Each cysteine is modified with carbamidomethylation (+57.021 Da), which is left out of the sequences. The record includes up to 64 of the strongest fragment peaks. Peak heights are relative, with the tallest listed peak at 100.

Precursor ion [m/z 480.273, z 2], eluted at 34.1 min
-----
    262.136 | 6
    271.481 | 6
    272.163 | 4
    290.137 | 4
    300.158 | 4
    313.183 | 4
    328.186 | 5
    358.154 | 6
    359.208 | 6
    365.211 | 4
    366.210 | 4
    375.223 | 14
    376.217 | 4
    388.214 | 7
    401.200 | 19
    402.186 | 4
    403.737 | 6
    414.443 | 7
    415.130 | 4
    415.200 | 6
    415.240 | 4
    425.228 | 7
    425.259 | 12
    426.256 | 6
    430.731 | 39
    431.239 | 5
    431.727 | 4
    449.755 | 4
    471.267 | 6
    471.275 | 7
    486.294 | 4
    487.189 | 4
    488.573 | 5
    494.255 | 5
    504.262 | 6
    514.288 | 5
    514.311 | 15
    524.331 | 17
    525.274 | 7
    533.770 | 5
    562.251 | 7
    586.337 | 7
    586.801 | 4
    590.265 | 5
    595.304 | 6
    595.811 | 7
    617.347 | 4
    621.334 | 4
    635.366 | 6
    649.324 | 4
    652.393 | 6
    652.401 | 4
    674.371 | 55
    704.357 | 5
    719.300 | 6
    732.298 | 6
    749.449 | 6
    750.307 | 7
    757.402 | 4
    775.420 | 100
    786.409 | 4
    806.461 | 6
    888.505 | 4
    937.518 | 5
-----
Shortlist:
- AITGIEIDK | 99%
Modified residues: none; Calculated monoisotopic mass: 958.5335 Da; From protein: DUF11 domain-containing protein (NEF87_004105, A0ABY6HWE5); Residues: 357-365
Peak assignments: 262.136: y2, 375.223: y3, 388.214: y7^2, 401.200: int(TGIE), 471.267: p-H2O^2, 504.262: y4, 617.347: y5, 674.371: y6, 757.402: y7-H2O, 775.420: y7, 888.505: y8

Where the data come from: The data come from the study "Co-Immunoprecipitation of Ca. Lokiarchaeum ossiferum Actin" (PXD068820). Sample organism: Candidatus Lokiarchaeum ossiferum. Sample details: material: formaldehyde-crosslinked cell lysate; treatment: anti-Lokiactin antibody pull-down; extract: immunoprecipitation, on-bead digest. The digesting enzyme was trypsin. MS used: timsTOF HT.